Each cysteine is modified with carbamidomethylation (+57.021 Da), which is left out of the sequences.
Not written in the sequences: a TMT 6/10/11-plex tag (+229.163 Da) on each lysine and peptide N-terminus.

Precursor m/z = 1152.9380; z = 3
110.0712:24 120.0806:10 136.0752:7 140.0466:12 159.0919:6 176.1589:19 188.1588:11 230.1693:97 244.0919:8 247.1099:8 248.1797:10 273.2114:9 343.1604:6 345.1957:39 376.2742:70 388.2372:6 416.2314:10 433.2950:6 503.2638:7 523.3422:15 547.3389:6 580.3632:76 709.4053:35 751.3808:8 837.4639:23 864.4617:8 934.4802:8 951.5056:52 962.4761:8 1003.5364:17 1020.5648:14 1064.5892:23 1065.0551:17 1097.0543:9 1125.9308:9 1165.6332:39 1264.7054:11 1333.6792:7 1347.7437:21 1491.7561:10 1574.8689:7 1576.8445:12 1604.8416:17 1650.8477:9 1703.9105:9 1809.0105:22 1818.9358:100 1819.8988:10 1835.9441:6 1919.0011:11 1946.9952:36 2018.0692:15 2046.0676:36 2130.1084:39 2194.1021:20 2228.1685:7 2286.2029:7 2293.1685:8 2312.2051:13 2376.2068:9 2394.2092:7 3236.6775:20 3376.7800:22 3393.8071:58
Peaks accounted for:
| m/z | ion |
|---|---|
| 376.2742 | y(1) |
| 523.3422 | y(2) |
| 580.3632 | y(3) |
| 709.4053 | y(4) |
| 837.4639 | y(5) |
| 951.5056 | y(6) |
| 1064.5892 | y(7) |
| 1165.6332 | y(8) |
| 1264.7054 | y(9) |
| 345.1957 | b(1) |
| 416.2314 | b(2) |
| 503.2638 | b(3) |
| 751.3808 | b(5) |
| 864.4617 | b(6) |
| 1020.5648 | b(7) |
| 1333.6792 | b(10) |
| 1491.7561 | b(12) |
| 1604.8416 | b(13) |
| 1703.9105 | b(14) |
| 1818.9358 | b(15) |
| 1946.9952 | b(16) |
| 2046.0676 | b(17) |
| 1097.0543 | b(18)++ |
| 934.4802 | y(6)-NH3 |
| 1347.7437 | y(10)-CH4SO |
| 1574.8689 | y(12)-CH4SO |
| 1835.9441 | y(14)-NH3 |
| 1003.5364 | b(7)-NH3 |
| 2228.1685 | b(19)-CH4SO |
| 388.2372 | a(2) |
| 1576.8445 | a(13) |
| 1919.0011 | a(16) |
| 2018.0692 | a(17) |
| 244.0919 | int(DQ) |
| 247.1099 | int(VM[Oxidation]) |
| 343.1604 | int(VDQ) |
| 120.0806 | immonium F |
| 230.1693 | cleaved tag |
Plausible peptides: {"DASTFLRPSETGIVDQVM[Oxidation]VTINQEGFK": "near certain"}
Chemical formula: C146[13C]8H248N36[15N]2O49S; Calculated mass: 3455.8012 Da; Explained intensity: 70%; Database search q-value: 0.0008; Organism: Nematostella vectensis; Neutral mass: 3455.792 Da; Residues the ladder does not order: T4-F5, P8-E10, T11-G12

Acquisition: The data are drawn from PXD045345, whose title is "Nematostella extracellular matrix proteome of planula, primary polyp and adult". Sample from Nematostella vectensis. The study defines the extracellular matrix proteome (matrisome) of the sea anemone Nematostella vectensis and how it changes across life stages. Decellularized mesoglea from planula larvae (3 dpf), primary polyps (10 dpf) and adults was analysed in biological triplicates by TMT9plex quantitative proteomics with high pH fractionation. Sample conditions: material: decellularized mesoglea (extracellular matrix). The peptides result from digestion with trypsin. Instrument of acquisition: Q Exactive.